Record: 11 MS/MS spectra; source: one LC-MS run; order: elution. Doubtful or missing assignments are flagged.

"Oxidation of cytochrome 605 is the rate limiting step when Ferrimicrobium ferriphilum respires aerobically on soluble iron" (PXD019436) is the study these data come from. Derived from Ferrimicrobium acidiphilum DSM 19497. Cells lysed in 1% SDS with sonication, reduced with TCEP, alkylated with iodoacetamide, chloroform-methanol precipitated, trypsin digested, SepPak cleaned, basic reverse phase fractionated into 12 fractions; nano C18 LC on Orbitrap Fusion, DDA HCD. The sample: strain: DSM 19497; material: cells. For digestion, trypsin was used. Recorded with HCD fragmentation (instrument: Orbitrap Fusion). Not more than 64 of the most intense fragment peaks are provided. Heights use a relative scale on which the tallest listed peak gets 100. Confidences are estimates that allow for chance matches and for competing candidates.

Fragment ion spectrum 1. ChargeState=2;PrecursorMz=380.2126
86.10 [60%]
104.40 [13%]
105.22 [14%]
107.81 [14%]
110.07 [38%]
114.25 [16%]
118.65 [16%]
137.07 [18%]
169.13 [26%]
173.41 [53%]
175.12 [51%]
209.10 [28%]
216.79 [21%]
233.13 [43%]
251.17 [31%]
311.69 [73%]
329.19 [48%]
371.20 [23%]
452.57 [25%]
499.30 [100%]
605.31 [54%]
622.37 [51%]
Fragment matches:
ion	m/z
y_1 +R	175.12
y_3 +GP	329.19
y_5 +GI	499.30
a_2	233.13
parent-18^2	371.20
immonium L/I	86.10
Suggested sequence: M(ox)LGIGPR 50% or anything else 50%
Neutral mass: 758.411 Da

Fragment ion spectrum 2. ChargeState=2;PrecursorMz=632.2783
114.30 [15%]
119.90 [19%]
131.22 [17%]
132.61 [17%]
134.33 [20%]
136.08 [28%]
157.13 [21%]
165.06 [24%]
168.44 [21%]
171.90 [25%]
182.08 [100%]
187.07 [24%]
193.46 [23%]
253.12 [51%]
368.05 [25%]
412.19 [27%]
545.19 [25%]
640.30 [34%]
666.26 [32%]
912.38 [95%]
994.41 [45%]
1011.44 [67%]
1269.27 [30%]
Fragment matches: none made
Suggested sequence: unidentified
Neutral mass: 1262.542 Da

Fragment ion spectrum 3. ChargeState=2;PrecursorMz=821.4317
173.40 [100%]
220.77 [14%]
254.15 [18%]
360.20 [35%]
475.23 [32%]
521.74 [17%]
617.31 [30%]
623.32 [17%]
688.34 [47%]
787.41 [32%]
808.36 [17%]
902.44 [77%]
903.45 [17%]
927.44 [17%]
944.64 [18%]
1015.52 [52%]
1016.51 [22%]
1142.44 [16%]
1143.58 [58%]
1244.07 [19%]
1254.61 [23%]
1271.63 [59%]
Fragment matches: none made
Suggested sequence: none found
Neutral mass: 1640.849 Da

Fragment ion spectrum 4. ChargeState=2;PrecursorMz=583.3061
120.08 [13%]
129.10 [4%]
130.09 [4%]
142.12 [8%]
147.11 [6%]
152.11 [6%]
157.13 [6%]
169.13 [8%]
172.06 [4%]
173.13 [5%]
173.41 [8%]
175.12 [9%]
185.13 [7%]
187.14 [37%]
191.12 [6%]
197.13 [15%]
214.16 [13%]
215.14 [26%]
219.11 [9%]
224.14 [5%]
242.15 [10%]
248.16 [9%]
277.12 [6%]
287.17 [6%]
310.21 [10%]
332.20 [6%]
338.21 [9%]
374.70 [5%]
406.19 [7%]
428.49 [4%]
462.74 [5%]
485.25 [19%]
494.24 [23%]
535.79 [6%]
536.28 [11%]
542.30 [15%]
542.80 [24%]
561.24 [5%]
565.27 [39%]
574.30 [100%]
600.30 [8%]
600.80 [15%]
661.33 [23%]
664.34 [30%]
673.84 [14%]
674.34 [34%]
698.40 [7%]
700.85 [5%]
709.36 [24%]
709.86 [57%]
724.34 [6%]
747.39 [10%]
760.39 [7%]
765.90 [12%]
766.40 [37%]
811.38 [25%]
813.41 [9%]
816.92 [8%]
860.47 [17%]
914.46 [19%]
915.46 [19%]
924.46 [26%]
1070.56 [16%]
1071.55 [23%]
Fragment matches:
ion	m/z
y_1 +R	175.12
y_4 +GFD	494.24
y_5 +A	565.27
y_6 +V	664.34
y_7 +M(ox)	811.38
y_7^2	406.19
y_8 +L	924.46
y_8^2	462.74
b_2 +QL	242.15
y_8-64	860.47
b_2-18	224.14
b_3-17	338.21
b_4-17	485.25
a_2	214.16
parent-18^2	574.30
immonium F	120.08
Suggested sequence: QLLM(ox)VAGFDR 90%
Molecular formula: C51H84N14O15S
Neutral mass: 1164.598 Da

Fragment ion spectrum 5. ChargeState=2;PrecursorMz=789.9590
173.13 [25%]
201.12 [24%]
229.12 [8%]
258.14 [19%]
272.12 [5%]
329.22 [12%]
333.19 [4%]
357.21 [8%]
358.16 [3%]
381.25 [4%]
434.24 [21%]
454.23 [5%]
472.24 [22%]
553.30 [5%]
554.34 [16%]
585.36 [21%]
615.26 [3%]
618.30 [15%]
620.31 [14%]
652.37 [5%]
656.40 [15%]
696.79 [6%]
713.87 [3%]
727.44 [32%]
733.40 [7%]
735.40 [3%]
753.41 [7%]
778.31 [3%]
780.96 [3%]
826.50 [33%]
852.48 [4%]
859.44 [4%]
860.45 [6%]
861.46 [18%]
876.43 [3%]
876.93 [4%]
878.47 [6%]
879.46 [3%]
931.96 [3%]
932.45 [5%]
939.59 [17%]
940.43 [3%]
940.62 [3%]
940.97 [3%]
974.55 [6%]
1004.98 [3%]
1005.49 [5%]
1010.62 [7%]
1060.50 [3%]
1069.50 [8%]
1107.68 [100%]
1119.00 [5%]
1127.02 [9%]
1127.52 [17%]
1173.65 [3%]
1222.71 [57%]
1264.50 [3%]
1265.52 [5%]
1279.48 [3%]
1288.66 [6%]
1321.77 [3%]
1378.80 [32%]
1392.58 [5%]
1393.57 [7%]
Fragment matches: none made
Suggested sequence: no reliable match
Neutral mass: 1577.903 Da
Some peaks fit a peptide that may have been co-isolated: TVGVDPALVAAPQVIK, charge 2, m/z 789.47; its peaks: b_2 201.12, b_3 258.14, b_4 357.21, b_5 472.24, b_8 753.41, b_9 852.48

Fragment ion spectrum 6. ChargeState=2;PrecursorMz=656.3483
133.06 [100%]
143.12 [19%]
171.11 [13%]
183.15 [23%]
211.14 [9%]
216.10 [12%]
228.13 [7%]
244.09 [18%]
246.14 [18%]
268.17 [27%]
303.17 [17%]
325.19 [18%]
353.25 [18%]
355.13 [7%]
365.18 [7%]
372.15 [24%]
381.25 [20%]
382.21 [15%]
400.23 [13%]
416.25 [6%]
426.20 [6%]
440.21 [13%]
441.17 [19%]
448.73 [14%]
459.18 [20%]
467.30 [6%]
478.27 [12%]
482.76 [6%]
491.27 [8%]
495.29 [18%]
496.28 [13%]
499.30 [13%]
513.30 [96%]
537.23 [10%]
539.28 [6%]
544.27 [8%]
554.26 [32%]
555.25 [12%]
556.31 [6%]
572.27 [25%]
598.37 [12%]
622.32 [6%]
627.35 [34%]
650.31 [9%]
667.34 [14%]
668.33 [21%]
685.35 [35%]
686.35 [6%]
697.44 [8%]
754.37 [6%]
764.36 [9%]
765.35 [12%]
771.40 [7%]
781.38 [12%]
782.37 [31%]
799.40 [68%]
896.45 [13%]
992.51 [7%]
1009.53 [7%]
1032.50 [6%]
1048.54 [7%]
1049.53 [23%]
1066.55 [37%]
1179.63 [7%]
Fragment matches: none made
Suggested sequence: unknown
Neutral mass: 1310.682 Da

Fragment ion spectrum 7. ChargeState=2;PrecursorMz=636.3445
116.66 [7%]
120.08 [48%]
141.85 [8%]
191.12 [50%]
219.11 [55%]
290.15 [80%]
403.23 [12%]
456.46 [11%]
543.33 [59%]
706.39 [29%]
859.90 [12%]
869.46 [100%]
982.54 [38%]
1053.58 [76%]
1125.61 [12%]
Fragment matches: none made
Suggested sequence: unassigned
Neutral mass: 1270.674 Da

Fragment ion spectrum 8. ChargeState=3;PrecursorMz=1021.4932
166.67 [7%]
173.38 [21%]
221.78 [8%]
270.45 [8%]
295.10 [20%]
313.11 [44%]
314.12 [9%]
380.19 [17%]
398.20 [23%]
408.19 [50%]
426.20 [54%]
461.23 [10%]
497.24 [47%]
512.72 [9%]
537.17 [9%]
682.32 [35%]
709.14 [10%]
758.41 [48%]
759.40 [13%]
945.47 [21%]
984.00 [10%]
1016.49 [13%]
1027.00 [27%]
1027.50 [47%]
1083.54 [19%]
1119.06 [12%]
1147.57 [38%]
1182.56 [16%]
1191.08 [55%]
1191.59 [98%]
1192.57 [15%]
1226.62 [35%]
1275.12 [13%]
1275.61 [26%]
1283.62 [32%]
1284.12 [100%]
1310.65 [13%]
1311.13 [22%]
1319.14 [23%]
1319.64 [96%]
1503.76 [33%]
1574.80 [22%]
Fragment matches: none made
Suggested sequence: no peptide assigned
Neutral mass: 3061.458 Da

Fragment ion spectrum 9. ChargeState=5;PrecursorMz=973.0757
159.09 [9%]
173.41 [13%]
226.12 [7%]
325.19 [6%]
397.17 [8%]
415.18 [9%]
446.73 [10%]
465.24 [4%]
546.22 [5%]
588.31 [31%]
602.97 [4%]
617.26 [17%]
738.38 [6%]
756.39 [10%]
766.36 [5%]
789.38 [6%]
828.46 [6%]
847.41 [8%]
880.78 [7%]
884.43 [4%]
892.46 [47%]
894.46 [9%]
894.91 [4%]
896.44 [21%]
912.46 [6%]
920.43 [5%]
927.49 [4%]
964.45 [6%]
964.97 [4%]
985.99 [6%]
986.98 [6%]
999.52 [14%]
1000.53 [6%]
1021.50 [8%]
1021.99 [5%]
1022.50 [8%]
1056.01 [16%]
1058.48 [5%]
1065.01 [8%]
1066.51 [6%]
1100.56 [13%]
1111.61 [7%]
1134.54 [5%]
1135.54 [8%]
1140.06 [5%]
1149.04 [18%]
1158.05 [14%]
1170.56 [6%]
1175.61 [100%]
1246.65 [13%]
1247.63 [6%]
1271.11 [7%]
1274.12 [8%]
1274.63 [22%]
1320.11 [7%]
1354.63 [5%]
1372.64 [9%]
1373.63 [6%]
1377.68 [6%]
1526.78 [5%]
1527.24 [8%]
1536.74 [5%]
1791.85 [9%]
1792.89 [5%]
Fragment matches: none made
Suggested sequence: unknown
Neutral mass: 4860.342 Da

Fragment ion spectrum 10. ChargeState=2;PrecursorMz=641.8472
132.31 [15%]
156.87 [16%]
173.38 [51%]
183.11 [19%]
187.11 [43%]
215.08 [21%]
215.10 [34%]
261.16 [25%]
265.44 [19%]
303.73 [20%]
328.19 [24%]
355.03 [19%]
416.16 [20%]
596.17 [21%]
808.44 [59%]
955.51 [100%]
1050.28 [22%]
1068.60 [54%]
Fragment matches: none made
Suggested sequence: no peptide assigned
Neutral mass: 1281.680 Da

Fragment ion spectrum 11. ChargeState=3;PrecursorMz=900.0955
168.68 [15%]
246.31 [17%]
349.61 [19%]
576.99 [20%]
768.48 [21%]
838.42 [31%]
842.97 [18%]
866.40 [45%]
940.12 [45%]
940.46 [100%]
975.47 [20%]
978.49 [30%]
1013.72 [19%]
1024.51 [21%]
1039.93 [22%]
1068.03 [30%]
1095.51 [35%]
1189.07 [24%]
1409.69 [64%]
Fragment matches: none made
Suggested sequence: unassigned
Neutral mass: 2697.265 Da